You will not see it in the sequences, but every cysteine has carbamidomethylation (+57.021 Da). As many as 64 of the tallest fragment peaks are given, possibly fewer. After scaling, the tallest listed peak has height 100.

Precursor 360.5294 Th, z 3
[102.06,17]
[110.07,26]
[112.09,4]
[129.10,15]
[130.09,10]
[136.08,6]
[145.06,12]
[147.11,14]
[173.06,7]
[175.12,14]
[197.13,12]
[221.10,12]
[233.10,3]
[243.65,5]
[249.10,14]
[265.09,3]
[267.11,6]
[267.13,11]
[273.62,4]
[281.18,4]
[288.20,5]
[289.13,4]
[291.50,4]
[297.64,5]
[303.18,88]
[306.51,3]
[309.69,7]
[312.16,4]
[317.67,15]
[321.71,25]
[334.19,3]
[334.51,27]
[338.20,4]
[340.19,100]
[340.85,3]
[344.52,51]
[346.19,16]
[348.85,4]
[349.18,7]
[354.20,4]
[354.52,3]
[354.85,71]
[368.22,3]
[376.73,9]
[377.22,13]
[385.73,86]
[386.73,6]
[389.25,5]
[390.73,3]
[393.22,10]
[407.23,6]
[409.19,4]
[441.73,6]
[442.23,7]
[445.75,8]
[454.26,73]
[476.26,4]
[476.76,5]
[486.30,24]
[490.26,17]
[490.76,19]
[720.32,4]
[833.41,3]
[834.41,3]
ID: (carb)-EHQRPTLR
Certainty: secure, 99%
Lower-ranked matches: n/a
PTMs: carbamylation on the N-terminus | Chemical formula: C44H74N18O14 | Intensity explained: 52% | Bonds covered: 7 of 7 | Taxon: Homo sapiens | Observed mass: 1078.566 Da | Stretches of unproven order: none
What each peak is: 175.12 y1 +R | 288.20 y2 +L | 389.25 y3 +T | 486.30 y4 +P | 243.65 y4(2+) | 321.71 y5(2+) +R | 385.73 y6(2+) +Q | 454.26 y7(2+) +H | 303.18 y7(3+) | 173.06 b1 +(carb)-E | 297.64 b4(2+) +HQR | 376.73 y6-18(2+) | 377.22 y6-17(2+) | 445.75 y7-17(2+) | 289.13 b4-17(2+) | 145.06 a1 | 354.52 p-18(3+) | 354.85 p-17(3+) | 102.06 imm. E | 110.07 imm. H | 112.09 imm. R-17

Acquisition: organism=Homo sapiens. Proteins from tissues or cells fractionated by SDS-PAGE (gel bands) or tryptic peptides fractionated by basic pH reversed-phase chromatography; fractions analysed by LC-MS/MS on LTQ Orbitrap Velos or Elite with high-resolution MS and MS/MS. Sample conditions: clinical group: histologically normal; time: adult; material: heart; extract: basic reversed-phase peptide fractionation; method: basic reversed-phase fractionation, LTQ Orbitrap Velos; fraction: 05. The proteins had been digested by trypsin. Fragmentation | HCD.